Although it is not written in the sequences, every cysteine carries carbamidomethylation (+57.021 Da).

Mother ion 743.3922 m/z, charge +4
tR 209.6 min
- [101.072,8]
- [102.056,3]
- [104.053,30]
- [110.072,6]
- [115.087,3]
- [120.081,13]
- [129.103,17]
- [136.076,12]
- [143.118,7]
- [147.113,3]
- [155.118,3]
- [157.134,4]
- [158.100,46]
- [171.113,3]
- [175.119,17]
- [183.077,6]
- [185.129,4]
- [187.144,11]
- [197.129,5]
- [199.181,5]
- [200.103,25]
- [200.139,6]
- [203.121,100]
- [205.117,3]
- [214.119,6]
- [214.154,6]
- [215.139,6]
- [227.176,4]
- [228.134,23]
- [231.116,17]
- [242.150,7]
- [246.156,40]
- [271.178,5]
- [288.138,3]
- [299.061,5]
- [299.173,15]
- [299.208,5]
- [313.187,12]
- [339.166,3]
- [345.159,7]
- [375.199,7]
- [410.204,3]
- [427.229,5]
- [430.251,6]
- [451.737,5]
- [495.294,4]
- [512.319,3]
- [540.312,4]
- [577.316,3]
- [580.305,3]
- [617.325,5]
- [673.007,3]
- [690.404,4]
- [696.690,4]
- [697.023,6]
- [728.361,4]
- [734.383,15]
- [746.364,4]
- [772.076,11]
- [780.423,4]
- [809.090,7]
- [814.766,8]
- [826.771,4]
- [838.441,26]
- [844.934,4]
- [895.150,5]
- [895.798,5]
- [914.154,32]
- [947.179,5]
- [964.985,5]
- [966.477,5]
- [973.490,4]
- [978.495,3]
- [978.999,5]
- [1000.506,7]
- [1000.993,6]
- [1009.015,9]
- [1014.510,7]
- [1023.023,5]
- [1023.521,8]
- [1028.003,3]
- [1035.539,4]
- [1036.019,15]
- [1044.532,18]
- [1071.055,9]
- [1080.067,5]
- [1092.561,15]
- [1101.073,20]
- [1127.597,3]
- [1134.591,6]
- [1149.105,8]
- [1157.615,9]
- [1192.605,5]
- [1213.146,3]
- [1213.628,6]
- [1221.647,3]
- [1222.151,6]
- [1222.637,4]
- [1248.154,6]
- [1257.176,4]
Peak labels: a2 = 203.121, y2 = 246.156, y24^3 = 914.154, imm(M) = 104.053, y21^3 = 838.441, int(AQ) = 200.103, int(GGI) = 228.134, y18^2 = 1101.073, y17^2 = 1044.532, y1 = 175.119, b2 = 231.116, int(GGIA) = 299.173, y17-NH3^2 = 1036.019, y18^3 = 734.383, y18-NH3^2 = 1092.561, int(IAQ) = 313.187, y19^3 = 772.076, y19^2 = 1157.615, y16^2 = 1009.015, y19-NH3^2 = 1149.105, y20^3 = 814.766, imm(Q) = 101.072, y3 = 375.199, int(GI-CO) = 143.118, y16-NH3^2 = 1000.506, b4 = 345.159, int(QI) = 242.150, int(QI-CO) = 214.154, int(VGG) = 214.119, y21-H2O^2 = 1248.154, y20^2 iso1 = 1222.151, y17^3 iso1 = 697.023, int(II-CO) = 199.181, y7^2 = 451.737, y15-NH3^2 = 964.985, y5 = 617.325, y25^3 = 947.179, y23^3 = 895.150, y6 = 746.364, y6-H2O = 728.361, y15^2 = 973.490, y21^2 = 1257.176, int(II) = 227.176, y13^2 = 844.934, int(IA-CO) = 157.134, int(IA) = 185.129, y17^3 = 696.690, y12^2 = 780.423, y20-NH3^2 = 1213.146, y16^3 = 673.007, int(GI) = 171.113, y20^2 = 1221.647, y9^2 = 580.305, imm(E) = 102.056, b3 = 288.138
ID: MVGGIAQIIAAQEEMLRKERELEEAR (firm, 99%)
Modifications: none; Matched intensity: 68%; Protein match: Talin-1 (TLN1, Q9Y490); Protein positions: 2494-2519; Organism: Homo sapiens; Observed mass: 2969.540 Da; Order taken from the database: Q12-E13, M15-R17, K18-E19, L22-E23

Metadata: The analysed material came from Homo sapiens. The digesting enzyme was trypsin. Fragmentation was carried out by HCD.